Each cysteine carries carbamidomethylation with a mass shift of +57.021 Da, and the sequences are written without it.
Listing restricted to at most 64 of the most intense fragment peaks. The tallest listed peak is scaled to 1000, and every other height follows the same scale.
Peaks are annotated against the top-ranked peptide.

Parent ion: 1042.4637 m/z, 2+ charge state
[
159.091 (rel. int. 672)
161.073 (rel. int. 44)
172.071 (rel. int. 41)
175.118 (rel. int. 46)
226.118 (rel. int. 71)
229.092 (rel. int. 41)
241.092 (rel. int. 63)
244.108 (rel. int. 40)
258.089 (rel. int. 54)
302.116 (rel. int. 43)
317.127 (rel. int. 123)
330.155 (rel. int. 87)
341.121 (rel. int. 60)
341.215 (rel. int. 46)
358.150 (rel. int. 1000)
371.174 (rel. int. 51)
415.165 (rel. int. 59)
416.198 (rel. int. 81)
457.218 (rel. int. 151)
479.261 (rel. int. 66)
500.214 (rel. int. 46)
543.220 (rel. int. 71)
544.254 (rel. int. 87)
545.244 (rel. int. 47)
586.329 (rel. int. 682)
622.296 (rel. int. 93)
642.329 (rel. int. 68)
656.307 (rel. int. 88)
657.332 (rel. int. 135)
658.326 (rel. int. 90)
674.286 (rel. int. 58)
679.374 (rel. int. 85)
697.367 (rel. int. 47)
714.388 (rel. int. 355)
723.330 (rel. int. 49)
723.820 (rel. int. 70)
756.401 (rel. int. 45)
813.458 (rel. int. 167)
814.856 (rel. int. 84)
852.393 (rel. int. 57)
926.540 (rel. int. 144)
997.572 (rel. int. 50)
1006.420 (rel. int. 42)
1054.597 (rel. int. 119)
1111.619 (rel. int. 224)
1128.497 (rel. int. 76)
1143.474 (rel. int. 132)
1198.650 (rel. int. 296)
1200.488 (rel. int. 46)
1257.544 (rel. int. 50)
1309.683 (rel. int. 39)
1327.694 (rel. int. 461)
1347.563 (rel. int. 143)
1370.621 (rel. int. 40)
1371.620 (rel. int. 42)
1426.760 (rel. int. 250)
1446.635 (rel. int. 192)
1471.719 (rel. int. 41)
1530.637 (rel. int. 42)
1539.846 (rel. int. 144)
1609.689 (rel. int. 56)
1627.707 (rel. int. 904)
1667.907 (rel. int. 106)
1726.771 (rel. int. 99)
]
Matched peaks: 622.296: y5+, 852.393: y7+ +TE, 1128.497: y9+ +FE, 1257.544: y10+ +E, 1370.621: y11+ +L, 1627.707: y13+ +PC, 1726.771: y14+ +V, 172.071: b2+ +NG, 358.150: b3+ +W, 457.218: b4+ +V, 1609.689: y13-H2O+, 341.121: b3-NH3+, 330.155: a3+, 371.174: int. PCL, 500.214: int. PCLE, 159.091: immonium W, 1371.620: y11+ M+1
Interpretation: NGWVPCLEFETEHGFVY 0.99
PTMs: only the fixed ones; Calculated monoisotopic mass: 2082.9146 Da; Precursor mass error: -0.8 ppm; Intensity explained: 39%; Cleavages seen: 8 of 16; Specificity: one end was not made by the enzyme; Order taken from the database: N1-G2, P5-C6, F9-E10, T11-E12, H13-Y17

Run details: Sample source (organism): Nicotiana benthamiana. The sample: material: leaf; treatment: AZD-8055 (TOR inhibitor); dose: 10 µM. Enzyme: trypsin. The instrument was Q Exactive, and the fragmentation method was HCD.